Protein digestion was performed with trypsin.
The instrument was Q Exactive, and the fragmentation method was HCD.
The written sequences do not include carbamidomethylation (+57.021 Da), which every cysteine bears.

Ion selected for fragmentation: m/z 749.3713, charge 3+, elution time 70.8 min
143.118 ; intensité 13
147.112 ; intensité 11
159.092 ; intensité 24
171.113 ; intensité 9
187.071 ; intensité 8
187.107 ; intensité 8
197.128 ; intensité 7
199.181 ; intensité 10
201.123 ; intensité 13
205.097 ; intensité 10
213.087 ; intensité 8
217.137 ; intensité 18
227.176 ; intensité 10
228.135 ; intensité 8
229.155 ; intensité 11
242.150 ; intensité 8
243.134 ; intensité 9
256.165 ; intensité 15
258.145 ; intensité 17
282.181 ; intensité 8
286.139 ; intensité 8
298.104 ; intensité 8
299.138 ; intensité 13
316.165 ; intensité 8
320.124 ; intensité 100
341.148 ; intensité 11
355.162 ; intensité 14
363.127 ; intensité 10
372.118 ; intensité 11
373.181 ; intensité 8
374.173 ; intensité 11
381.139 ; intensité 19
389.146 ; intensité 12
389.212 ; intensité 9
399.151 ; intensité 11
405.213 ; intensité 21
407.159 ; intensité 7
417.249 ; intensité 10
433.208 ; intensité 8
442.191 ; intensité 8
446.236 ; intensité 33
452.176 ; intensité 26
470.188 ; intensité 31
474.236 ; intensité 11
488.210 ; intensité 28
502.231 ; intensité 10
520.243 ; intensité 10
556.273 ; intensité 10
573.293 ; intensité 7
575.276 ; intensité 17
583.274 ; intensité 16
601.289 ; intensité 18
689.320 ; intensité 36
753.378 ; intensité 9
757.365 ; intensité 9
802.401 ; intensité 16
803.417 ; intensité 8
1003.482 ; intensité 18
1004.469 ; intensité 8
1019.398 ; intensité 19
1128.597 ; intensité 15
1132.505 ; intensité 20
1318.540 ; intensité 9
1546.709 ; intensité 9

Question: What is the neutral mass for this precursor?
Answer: In daltons, 2245.092, from (m/z − 1.00728) × 3.

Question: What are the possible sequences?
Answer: EGETAIIGVMIESNINEGNQK
Estimated probability: 99%

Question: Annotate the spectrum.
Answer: 147.112 is y1, 389.212 is y3, 446.236 is y4, 575.276 is y5, 689.320 is y6, 802.401 is y7, 1003.482 is y9, 1132.505 is y10, 187.071 is b2, 601.289 is b6, 258.145 is y2-NH3, 298.104 is b3-H2O, 399.151 is b4-H2O, 470.188 is b5-H2O, 583.274 is b6-H2O, 753.378 is b8-H2O, 374.173 is int(MIE)

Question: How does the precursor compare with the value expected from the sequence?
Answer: Error in ppm: +1.1 (calculated m/z 749.3705).

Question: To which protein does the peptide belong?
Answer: Phospho-2-dehydro-3-deoxyheptonate aldolase (MMYC01_209645, A0A175VQ54), residues 298 to 318.

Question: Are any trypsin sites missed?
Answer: There are none.

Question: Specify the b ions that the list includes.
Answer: b2 and b6.